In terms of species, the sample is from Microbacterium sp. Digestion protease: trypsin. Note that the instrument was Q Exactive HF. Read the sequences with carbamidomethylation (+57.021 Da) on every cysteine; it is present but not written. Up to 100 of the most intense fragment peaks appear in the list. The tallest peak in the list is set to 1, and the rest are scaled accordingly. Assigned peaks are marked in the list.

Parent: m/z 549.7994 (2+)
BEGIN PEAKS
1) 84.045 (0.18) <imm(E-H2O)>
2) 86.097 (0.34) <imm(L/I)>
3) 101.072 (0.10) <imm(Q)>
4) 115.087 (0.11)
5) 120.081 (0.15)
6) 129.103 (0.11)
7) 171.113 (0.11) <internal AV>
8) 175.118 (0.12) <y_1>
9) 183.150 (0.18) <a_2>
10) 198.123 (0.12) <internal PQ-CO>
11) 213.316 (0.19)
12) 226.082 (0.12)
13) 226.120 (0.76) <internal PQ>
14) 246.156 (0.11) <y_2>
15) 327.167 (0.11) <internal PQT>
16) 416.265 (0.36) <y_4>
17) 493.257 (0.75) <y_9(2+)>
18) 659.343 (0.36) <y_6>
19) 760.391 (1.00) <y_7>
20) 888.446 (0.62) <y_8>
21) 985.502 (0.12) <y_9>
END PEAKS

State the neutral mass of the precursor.
A neutral mass of 1097.584 Da follows from (m/z − 1.00728) × 2.

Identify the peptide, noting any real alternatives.
IPQTNEAVAR [very strong]